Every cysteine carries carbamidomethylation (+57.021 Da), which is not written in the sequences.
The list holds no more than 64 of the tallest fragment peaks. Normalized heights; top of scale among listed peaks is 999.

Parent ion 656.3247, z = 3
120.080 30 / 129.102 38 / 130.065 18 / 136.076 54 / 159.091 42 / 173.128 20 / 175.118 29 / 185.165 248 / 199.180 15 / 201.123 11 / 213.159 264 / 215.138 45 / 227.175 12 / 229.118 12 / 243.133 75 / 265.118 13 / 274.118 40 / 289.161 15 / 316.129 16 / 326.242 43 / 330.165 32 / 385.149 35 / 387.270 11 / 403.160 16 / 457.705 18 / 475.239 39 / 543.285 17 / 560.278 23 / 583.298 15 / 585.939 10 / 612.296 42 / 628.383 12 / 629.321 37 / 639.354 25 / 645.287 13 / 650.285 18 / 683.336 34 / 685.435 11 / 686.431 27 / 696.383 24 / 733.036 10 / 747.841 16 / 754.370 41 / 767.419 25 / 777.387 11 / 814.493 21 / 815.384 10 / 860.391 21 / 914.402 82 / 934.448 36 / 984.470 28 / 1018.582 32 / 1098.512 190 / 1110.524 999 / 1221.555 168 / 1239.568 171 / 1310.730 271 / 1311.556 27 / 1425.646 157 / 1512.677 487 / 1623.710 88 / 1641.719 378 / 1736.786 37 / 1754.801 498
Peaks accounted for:
175.118,y1 +R
289.161,y2 +N
475.239,y3 +W
612.296,y4 +H
683.336,y5 +A
754.370,y6 +A
914.402,y7 +C
457.705,y7++
1110.524,y9 +PV
1239.568,y10 +E
1425.646,y11 +W
1512.677,y12 +S
1641.719,y13 +E
1754.801,y14 +L
934.448,y15++ +L
213.159,b2 +VL
326.242,b3 +L
1221.555,y10-H2O
747.841,y12-H2O++
1623.710,y13-H2O
1736.786,y14-H2O
185.165,a2
199.180,internal LL-CO
215.138,internal LE-CO
227.175,internal LL
243.133,internal LE
274.118,internal SW
316.129,internal WE
330.165,internal LES
385.149,internal ESW-H2O
403.160,internal ESW
159.091,imm. W
Candidate: VLLESWEPVCAAHWNR
ID confidence: firm
Runners-up: none found
PTMs: only the fixed ones; Monoisotopic mass: 1965.9520 Da; Error: +0.2 ppm; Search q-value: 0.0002; Source protein: T-cell differentiation antigen CD6 (Cd6, Q61003); Residues: 60-75; Species: Mus musculus; Observed mass: 1965.952 Da

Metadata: This sample is of Mus musculus origin. Experimental condition: material: CD4+ effector T cells; extract: Strep-Tactin affinity purification of PD-1 complexes. Protease: trypsin. The spectra were recorded on Orbitrap Fusion Lumos. Charge deconvolution was applied to those fragments whose charge was readable.